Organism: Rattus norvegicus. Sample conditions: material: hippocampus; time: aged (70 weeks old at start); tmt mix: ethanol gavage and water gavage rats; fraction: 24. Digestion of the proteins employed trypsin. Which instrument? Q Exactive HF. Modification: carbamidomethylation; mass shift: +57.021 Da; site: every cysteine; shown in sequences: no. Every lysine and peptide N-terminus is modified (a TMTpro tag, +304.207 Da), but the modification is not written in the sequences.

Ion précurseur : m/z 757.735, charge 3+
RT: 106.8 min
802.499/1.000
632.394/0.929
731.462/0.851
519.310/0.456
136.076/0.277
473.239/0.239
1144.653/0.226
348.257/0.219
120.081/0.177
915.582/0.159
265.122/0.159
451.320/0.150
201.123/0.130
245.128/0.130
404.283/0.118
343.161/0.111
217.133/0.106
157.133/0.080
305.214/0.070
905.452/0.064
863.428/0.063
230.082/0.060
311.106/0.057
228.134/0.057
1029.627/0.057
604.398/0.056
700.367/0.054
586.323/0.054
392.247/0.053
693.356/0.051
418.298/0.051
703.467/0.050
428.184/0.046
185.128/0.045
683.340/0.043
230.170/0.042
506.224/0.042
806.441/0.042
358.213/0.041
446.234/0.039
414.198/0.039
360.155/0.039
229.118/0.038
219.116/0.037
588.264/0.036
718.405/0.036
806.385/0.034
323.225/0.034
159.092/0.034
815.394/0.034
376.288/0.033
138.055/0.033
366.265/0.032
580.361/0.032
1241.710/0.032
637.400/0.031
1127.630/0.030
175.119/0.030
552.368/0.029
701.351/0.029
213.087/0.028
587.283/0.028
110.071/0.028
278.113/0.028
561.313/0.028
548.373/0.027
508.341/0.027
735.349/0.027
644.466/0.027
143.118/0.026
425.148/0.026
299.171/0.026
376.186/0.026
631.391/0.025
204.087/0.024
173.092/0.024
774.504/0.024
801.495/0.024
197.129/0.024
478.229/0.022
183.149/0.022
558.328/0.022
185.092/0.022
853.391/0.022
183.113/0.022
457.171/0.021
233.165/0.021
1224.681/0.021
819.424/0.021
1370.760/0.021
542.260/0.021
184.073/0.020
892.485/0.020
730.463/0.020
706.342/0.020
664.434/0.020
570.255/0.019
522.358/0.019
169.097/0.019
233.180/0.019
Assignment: VDIVAINDPFIDLNYM[Oxidation]V (0.99)
Modifications: oxidation on M16
Calculated mass: 2270.1829 Da
Bond coverage: 11 of 16
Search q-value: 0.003
Stretches of unproven order: F10-N14, M16-V17
Peaks accounted for: imm(F) 120.081, imm(Y) 136.076, int AI-CO 157.133, int DP-CO 185.092, int AI 185.128, y2-CH4SO+ 201.123, int DP 213.087, int PF-CO 217.133, int IN 228.134, int DI 229.118, int PF 245.128, y2+ 265.122, int NY 278.113, int AIN 299.171, intact tag 305.214, int YM[Oxidation] 311.106, int IND 343.161, int PFI 358.213, int DPF 360.155, int FID 376.186, a1+ 376.288, b1+ 404.283, int AIND 414.198, int NYM[Oxidation] 425.148, y3+ 428.184, int DPFI 473.239, y4-CH4SO+ 478.229, int DLNY 506.224, b2+ 519.310, int PFIDL 586.323, a3+ 604.398, b3+ 632.394, int PFIDLN 700.367, a4+ 703.467, y6-CH4SO+ 706.342, b4+ 731.462, a5+ 774.504, b5+ 802.499, y7-CH4SO+ 819.424, b6+ 915.582, b7+ 1029.627, b8-NH3+ 1127.630, b8+ 1144.653, b9-NH3+ 1224.681, b9+ 1241.710, b10-H2O+ 1370.760